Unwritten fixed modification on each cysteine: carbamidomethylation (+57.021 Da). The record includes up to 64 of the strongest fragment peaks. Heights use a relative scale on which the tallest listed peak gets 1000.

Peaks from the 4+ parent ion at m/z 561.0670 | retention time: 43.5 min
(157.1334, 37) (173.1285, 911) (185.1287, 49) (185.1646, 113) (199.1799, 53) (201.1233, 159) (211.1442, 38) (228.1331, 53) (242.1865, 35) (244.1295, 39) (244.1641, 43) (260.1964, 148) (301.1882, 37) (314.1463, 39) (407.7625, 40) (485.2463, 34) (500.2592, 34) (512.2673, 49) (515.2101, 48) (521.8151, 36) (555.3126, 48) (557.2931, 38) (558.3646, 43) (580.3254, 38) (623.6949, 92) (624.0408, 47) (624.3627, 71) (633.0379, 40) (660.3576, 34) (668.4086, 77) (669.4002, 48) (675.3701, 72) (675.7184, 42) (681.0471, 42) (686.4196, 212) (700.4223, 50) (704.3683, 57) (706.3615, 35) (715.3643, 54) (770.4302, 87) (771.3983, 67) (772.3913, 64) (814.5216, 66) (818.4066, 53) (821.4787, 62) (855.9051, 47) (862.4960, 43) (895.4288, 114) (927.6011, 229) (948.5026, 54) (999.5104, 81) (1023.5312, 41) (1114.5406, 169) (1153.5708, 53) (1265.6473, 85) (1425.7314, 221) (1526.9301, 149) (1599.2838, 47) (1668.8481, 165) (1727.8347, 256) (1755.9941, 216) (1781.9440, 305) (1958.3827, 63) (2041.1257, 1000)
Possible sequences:
* SIGDINDKKLDDLKQNAIIK, near certain, 99%
PTMs: none | Theoretical neutral mass: 2240.2376 Da | Matched intensity: 54% | Bond coverage: 11 of 19 | Source protein: F-actin-capping protein subunit beta (CAALFM_C401950WA, Q5AMP9) | Residues whose order the peaks leave open: S1-I2, G3-D4, K8-D11, N16-I18, I19-K20
Fragment assignments:
(157.1334, 37) [internal AI-CO] (173.1285, 911) [a2+] (185.1287, 49) [internal AI] (185.1646, 113) [unknown] (199.1799, 53) [unknown] (201.1233, 159) [b2+] (211.1442, 38) [unknown] (228.1331, 53) [internal IN] (242.1865, 35) [y2-H2O+] (244.1295, 39) [internal DK] (244.1641, 43) [unknown] (260.1964, 148) [y2+] (301.1882, 37) [unknown] (314.1463, 39) [internal QNA] (407.7625, 40) [y7++] (485.2463, 34) [unknown] (500.2592, 34) [unknown] (512.2673, 49) [unknown] (515.2101, 48) [unknown] (521.8151, 36) [y9++] (555.3126, 48) [unknown] (557.2931, 38) [unknown] (558.3646, 43) [y5+] (580.3254, 38) [unknown] (623.6949, 92) [y16+++] (624.0408, 47) [unknown] (624.3627, 71) [unknown] (633.0379, 40) [unknown] (660.3576, 34) [unknown] (668.4086, 77) [unknown] (669.4002, 48) [y6-NH3+] (675.3701, 72) [unknown] (675.7184, 42) [unknown] (681.0471, 42) [y18+++] (686.4196, 212) [y6+] (700.4223, 50) [unknown] (704.3683, 57) [unknown] (706.3615, 35) [unknown] (715.3643, 54) [unknown] (770.4302, 87) [unknown] (771.3983, 67) [unknown] (772.3913, 64) [unknown] (814.5216, 66) [y7+] (818.4066, 53) [unknown] (821.4787, 62) [y14++] (855.9051, 47) [unknown] (862.4960, 43) [unknown] (895.4288, 114) [unknown] (927.6011, 229) [y8+] (948.5026, 54) [unknown] (999.5104, 81) [unknown] (1023.5312, 41) [unknown] (1114.5406, 169) [unknown] (1153.5708, 53) [unknown] (1265.6473, 85) [unknown] (1425.7314, 221) [unknown] (1526.9301, 149) [y13+] (1599.2838, 47) [unknown] (1668.8481, 165) [unknown] (1727.8347, 256) [unknown] (1755.9941, 216) [y15+] (1781.9440, 305) [unknown] (1958.3827, 63) [unknown] (2041.1257, 1000) [y18+]

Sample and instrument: The sample was sourced from Candida albicans. Sample conditions: strain: T0; genotype: wild type; material: cells; medium: YPD; time: exponential phase (OD 1.0-1.5). The peptides result from digestion with trypsin. Instrument used: Q Exactive.